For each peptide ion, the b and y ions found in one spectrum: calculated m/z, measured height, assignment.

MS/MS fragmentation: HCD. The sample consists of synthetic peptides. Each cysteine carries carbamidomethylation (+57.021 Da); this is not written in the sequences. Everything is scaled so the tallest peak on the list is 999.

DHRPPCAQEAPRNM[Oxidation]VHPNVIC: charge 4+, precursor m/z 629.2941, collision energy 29
> 179.05=999 [y(1)+]
> 253.09=136 [b(2)+]
> 292.13=333 [y(2)+]
> 382.17=45 [b(6)++]
> 391.20=15 [y(3)+]
> 409.19=91 [b(3)+]
> 417.69=30 [b(7)++]
> 481.72=30 [b(8)++]
> 546.24=61 [b(9)++]
> 550.25=136 [y(9)++]
> 559.58=45 [b(14)+++]
> 581.76=30 [b(10)++]
> 592.61=45 [b(15)+++]
> 602.30=121 [y(5)+]
> 603.30=30 [b(5)+]
> 638.29=257 [b(16)+++]
> 670.31=151 [y(17)+++]
> 670.64=151 [b(17)+++]
> 702.66=61 [y(18)+++]
> 708.66=469 [b(18)+++]
> 712.35=30 [y(12)++]
> 741.68=515 [b(19)+++]
> 754.69=61 [y(19)+++]
> 779.38=151 [b(20)+++]
> 838.87=15 [b(14)++]
> 876.42=15 [y(15)++]
> 888.41=106 [b(15)++]
> 956.94=106 [b(16)++]

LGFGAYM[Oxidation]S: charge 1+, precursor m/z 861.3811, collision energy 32
> 171.11=50 [b(2)+]
> 253.09=999 [y(2)+]
> 318.18=70 [b(3)+]
> 375.20=120 [b(4)+]
> 416.15=979 [y(3)+]
> 446.24=290 [b(5)+]
> 487.19=80 [y(4)+]
> 544.21=130 [y(5)+]
> 609.30=260 [b(6)+]
> 691.28=140 [y(6)+]
> 748.30=70 [y(7)+]
> 756.34=50 [b(7)+]

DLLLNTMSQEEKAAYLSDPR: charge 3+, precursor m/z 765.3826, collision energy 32
> 175.12=50 [y(1)+]
> 229.12=340 [b(2)+]
> 272.17=999 [y(2)+]
> 342.20=210 [b(3)+]
> 455.29=20 [b(4)+]
> 474.23=10 [y(4)+]
> 587.31=30 [y(5)+]
> 747.37=30 [y(13)++]
> 750.38=60 [y(6)+]
> 812.89=30 [y(14)++]
> 821.42=40 [y(7)+]
> 863.41=50 [y(15)++]
> 892.45=50 [y(8)+]
> 920.43=140 [y(16)++]
> 976.97=90 [y(17)++]
> 1020.55=20 [y(9)+]
> 1033.51=30 [y(18)++]
> 1278.63=20 [y(11)+]

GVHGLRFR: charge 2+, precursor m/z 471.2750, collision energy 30
> 157.10=35 [b(2)+]
> 175.12=360 [y(1)+]
> 294.16=256 [b(3)+]
> 322.19=105 [y(2)+]
> 324.70=46 [y(5)++]
> 351.18=70 [b(4)+]
> 384.22=35 [b(7)++]
> 393.23=999 [y(6)++]
> 442.76=81 [y(7)++]
> 464.26=46 [b(5)+]
> 478.29=35 [y(3)+]
> 591.37=35 [y(4)+]
> 620.36=93 [b(6)+]
> 648.39=290 [y(5)+]
> 767.43=93 [b(7)+]
> 785.45=232 [y(6)+]